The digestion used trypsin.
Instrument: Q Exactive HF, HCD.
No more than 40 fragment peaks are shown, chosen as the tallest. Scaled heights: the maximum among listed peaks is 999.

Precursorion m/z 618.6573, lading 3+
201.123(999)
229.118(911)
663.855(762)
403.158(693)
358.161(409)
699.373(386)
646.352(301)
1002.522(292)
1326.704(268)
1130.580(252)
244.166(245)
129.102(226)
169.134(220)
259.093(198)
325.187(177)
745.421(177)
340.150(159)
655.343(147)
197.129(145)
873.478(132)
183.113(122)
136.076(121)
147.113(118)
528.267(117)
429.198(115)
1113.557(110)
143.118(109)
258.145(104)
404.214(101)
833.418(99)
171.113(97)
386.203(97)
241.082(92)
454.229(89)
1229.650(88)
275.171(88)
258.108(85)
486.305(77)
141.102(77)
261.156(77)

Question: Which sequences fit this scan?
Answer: VEEVAPVQEQVK[GG]EQK
Posterior probability: 99%

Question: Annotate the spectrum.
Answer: 129.102 y1-H2O, 143.118 internal VA-CO, 147.113 y1, 169.134 internal PV-CO, 171.113 internal VA, 197.129 internal PV, 201.123 a2, 229.118 b2, 241.082 internal EE-H2O, 258.108 internal QE, 258.145 y2-NH3, 259.093 internal EE, 275.171 y2, 325.187 internal PVQ, 340.150 b3-H2O, 358.161 b3, 386.203 y3-H2O, 404.214 y3, 429.198 internal EEVA, 454.229 internal PVQE, 528.267 b5, 646.352 y4, 655.343 y10-NH3++, 663.855 y10++, 699.373 y11++, 745.421 y5, 873.478 y6, 1002.522 y7, 1113.557 y8-NH3, 1130.580 y8, 1229.650 y9, 1326.704 y10

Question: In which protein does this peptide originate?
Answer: Nucleolar protein 16 (CELE_F49E2.5, A0A4V0IKJ7), residues 538 to 552.